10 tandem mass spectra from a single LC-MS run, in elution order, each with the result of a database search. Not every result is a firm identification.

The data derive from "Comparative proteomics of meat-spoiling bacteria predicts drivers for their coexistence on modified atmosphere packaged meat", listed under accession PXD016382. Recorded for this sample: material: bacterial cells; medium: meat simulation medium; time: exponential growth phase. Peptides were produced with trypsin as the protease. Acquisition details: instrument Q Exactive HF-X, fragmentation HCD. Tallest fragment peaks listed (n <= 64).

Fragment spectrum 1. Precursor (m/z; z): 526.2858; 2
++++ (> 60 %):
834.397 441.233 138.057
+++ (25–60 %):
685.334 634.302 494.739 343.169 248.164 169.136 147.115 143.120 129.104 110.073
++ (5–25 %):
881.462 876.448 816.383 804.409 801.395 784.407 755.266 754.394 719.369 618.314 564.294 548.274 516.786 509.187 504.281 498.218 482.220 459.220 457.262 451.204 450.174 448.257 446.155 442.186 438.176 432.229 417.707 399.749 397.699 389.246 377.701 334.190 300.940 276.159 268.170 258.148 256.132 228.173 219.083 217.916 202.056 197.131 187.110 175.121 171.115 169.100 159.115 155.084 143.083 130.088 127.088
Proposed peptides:
* GLPVHGQN[Deamidated]TK (0.95)
Labelled peaks: 147.115 y1; 248.164 y2; 548.274 y5; 685.334 y6; 343.169 y6^2+; 784.407 y7; 881.462 y8; 441.233 y8^2+; 171.115 b2; 268.170 b3; 804.409 b8; 129.104 y1-H2O; 130.088 y1-NH3; 432.229 y8-H2O^2+; 143.120 a2; 334.190 PVH internal; 438.176 HGQN[Deamidated] internal; 634.302 PVHGQN[Deamidated] internal; 110.073 H immonium

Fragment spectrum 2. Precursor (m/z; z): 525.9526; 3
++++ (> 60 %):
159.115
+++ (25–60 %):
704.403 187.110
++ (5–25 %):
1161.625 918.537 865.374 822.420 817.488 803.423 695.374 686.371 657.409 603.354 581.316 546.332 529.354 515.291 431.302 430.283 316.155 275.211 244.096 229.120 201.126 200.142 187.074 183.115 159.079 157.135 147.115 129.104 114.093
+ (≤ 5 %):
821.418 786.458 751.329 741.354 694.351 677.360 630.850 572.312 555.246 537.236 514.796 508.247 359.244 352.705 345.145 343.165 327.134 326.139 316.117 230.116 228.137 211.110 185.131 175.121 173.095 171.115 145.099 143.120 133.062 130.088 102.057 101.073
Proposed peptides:
* SVEVDQTLTGN[Deamidated]GVKK (0.99)
Labelled peaks: 147.115 y1; 275.211 y2; 431.302 y4; 546.332 y5; 603.354 y6; 704.403 y7; 352.705 y7^2+; 817.488 y8; 918.537 y9; 1161.625 y11; 581.316 y11^2+; 630.850 y12^2+; 695.374 y13^2+; 187.110 b2; 316.155 b3; 129.104 y1-H2O; 130.088 y1-NH3; 514.796 y10-H2O^2+; 515.291 y10-NH3^2+; 572.312 y11-H2O^2+; 686.371 y13-H2O^2+; 741.354 b7-H2O; 159.115 a2; 159.079 TG internal; 201.126 VE-CO internal; 211.110 VE-H2O internal; 229.120 VE internal; 230.116 QT internal; 244.096 DQ internal; 327.134 DQT-H2O internal; 343.165 VDQ internal; 345.145 DQT internal; 101.073 Q immonium; 102.057 E immonium

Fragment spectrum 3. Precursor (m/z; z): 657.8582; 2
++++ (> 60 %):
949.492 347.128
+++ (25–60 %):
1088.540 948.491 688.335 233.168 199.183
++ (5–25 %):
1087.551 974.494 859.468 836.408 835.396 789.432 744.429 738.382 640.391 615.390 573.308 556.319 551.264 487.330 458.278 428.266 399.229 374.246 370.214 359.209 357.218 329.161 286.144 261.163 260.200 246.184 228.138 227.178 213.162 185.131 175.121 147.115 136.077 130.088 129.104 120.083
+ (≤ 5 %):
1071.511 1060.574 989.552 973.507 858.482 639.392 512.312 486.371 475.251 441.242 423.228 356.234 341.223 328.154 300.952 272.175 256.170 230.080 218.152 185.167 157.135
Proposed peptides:
* LLNDN[Deamidated]EQLQVK (0.98)
Labelled peaks: 147.115 y1; 246.184 y2; 374.246 y3; 487.330 y4; 615.390 y5; 744.429 y6; 859.468 y7; 974.494 y8; 1088.540 y9; 227.178 b2; 341.223 b3; 129.104 y1-H2O; 130.088 y1-NH3; 356.234 y3-H2O; 357.218 y3-NH3; 1071.511 y9-NH3; 199.183 a2; 370.214 QLQ internal

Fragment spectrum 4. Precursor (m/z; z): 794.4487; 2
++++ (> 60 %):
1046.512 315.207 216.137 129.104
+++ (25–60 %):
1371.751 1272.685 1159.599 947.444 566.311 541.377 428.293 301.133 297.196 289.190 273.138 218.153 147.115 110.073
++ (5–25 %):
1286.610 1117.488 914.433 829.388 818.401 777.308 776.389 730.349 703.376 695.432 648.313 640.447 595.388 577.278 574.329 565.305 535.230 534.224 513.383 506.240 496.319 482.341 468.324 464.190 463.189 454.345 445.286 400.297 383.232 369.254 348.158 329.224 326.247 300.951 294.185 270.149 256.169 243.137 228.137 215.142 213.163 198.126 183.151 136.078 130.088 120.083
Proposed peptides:
* SKVLIVEDEENLAK as its M+1 isotope (0.99)
Labelled peaks: 147.115 y1; 218.153 y2; 445.286 y4; 574.329 y5; 703.376 y6; 818.401 y7; 947.444 y8; 1046.512 y9; 1159.599 y10; 1272.685 y11; 1371.751 y12; 216.137 b2; 315.207 b3; 428.293 b4; 541.377 b5; 640.447 b6; 129.104 y1-H2O; 130.088 y1-NH3; 198.126 b2-H2O; 297.196 b3-H2O; 400.297 a4; 513.383 a5; 213.163 VL internal; 228.137 NL internal; 326.247 VLI internal; 454.345 KVLI internal

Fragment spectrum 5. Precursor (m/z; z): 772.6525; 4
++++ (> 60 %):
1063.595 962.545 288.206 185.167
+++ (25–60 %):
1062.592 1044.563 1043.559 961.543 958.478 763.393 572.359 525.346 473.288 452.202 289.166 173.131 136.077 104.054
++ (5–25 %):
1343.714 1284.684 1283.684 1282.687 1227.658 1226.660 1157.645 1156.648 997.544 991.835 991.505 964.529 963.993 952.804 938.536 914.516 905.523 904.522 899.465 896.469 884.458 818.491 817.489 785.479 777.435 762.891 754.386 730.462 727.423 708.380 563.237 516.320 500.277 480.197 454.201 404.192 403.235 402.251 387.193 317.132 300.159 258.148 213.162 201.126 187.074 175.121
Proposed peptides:
* LVADDRVDIYQEDEERLIGEPNEVLR as its M+2 isotope (0.80)
* LVADDRVDIYQ[Deamidated]EDEERLIGEPNEVLR as its M+1 isotope (0.05)
Either deamidation, or the instrument picked a heavier isotope.
Labelled peaks, taking the likeliest candidate: 175.121 y1; 288.206 y2; 516.320 y4; 727.423 y6; 777.435 y13^2+; 899.465 y15^2+; 958.478 y24^3+; 991.505 y25^3+; 213.162 b2; 884.458 b8; 997.544 b9; 185.167 a2; 300.159 IGE internal; 136.077 Y immonium; 991.835 y25^3+ M+1

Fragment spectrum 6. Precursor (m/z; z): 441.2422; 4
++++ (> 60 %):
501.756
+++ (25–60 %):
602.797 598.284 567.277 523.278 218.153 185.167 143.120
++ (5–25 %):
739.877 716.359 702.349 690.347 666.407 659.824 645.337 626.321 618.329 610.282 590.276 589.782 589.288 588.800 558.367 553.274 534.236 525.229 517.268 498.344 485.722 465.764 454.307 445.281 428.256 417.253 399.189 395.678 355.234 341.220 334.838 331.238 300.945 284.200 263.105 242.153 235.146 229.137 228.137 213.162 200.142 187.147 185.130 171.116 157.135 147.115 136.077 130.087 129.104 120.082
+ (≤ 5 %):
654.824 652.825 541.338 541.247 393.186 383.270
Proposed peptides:
* LVAVALPQGDMALNIAK + a calcium ion in place of two protons (+37.947 Da) (site open) (0.90)
Labelled peaks: 147.115 y1; 218.153 y2; 331.238 y3; 445.281 y4; 558.367 y5; 485.722 y9^2+; 598.284 y11^2+; 654.824 y12^2+; 690.347 y13^2+; 739.877 y14^2+; 213.162 b2; 284.200 b3; 383.270 b4; 454.307 b5; 129.104 y1-H2O; 130.087 y1-NH3; 200.142 y2-H2O; 428.256 y4-NH3; 541.338 y5-NH3; 541.247 y10-NH3^2+; 185.167 a2; 242.153 AVA internal; 341.220 LNI internal

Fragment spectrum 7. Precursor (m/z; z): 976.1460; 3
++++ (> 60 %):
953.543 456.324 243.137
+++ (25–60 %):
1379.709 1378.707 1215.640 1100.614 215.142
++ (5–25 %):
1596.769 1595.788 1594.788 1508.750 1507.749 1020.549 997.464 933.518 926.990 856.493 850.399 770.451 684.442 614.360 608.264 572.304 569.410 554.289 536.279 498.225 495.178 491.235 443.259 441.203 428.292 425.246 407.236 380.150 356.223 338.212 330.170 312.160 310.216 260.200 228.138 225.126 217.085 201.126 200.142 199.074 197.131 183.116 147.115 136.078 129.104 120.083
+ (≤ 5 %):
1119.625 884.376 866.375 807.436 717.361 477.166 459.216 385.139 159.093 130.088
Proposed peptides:
* ASFNAPIDVEFWDGEQVSYGVGEPIAK as its M+1 isotope (0.60)
* ASFNAPIDVEFWDGEQ[Deamidated]VSYGVGEPIAK (0.20)
* ASFN[Deamidated]APIDVEFWDGEQVSYGVGEPIAK (0.10)
Either deamidation, or the instrument picked a heavier isotope.
Labelled peaks, taking the likeliest candidate: 147.115 y1; 428.292 y4; 614.360 y6; 770.451 y8; 933.518 y9; 1020.549 y10; 1119.625 y11; 491.235 b5; 129.104 y1-H2O; 130.088 y1-NH3; 200.142 y2-H2O; 201.126 y2-NH3; 120.083 F immonium; 136.078 Y immonium; 159.093 W immonium

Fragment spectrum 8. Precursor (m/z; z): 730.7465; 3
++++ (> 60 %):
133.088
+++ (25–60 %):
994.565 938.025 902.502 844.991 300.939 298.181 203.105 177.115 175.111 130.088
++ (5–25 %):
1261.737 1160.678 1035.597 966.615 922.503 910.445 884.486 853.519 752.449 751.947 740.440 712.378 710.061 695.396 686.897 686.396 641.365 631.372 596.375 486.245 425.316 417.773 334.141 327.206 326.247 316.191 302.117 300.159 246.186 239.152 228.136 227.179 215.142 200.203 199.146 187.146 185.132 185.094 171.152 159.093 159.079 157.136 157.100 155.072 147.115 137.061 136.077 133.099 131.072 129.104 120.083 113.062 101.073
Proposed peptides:
* TTLADWLQTGHILVN[Ammonia-loss]GIQVK (0.50)
* TTLADWLQTGHILVNGIQ[Ammonia-loss]VK (0.20)
The peaks do not settle the modification site.
Labelled peaks, taking the likeliest candidate: 147.115 y1; 246.186 y2; 641.365 y6; 740.440 y7; 853.519 y8; 966.615 y9; 1160.678 y11; 1261.737 y12; 631.372 y12^2+; 695.396 y13^2+; 751.947 y14^2+; 844.991 y15^2+; 902.502 y16^2+; 938.025 y17^2+; 994.565 y18^2+; 203.105 b2; 316.191 b3; 129.104 y1-H2O; 130.088 y1-NH3; 686.396 y13-H2O^2+; 686.897 y13-NH3^2+; 185.094 b2-H2O; 298.181 b3-H2O; 175.111 a2; 157.136 LA-CO internal; 159.079 TG internal; 185.132 LA internal; 187.146 TL-CO internal; 215.142 TL internal; 227.179 IL internal; 228.136 QV internal; 300.159 LAD internal; 302.117 DW internal; 326.247 ILV internal; 101.073 Q immonium; 159.093 W immonium; 752.449 y14^2+ M+1

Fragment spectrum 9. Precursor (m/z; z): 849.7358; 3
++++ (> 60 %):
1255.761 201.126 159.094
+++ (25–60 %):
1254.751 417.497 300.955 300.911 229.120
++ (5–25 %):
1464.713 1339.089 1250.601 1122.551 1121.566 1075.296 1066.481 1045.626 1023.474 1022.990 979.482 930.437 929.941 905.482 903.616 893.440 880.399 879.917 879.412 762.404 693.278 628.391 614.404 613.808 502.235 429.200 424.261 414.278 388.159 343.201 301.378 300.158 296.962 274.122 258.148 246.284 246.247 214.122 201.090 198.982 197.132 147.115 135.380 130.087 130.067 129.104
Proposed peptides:
* DIWSWTGYTWDELMAETADKK as its M+1 isotope (0.90)
Labelled peaks: 147.115 y1; 762.404 y7; 893.440 y8; 1250.601 y11; 879.412 y15^2+; 929.941 y16^2+; 1022.990 y17^2+; 1066.481 y18^2+; 229.120 b2; 502.235 b4; 129.104 y1-H2O; 130.087 y1-NH3; 201.126 a2; 159.094 W immonium; 879.917 y15^2+ M+1; 930.437 y16^2+ M+1

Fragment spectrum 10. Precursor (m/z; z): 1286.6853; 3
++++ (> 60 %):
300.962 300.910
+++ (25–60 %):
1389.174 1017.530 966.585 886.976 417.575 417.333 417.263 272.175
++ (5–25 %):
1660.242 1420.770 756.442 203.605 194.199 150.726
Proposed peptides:
* LSGAVGTFANVPPYVEEVAM[Oxidation]QELGLTAQPIGSQVLPR as its M+3 isotope (0.25)
* LSGAVGTFANVPPYVEEVAM[Oxidation]QELGLTAQ[Deamidated]PIGSQVLPR as its M+2 isotope (0.15)
* LSGAVGTFANVPPYVEEVAM[Oxidation]Q[Deamidated]ELGLTAQPIGSQVLPR as its M+2 isotope (0.15)
Either deamidation, or the instrument picked a heavier isotope.
Labelled peaks, taking the likeliest candidate: 272.175 y2; 756.442 y7; 966.585 y9; 1017.530 b11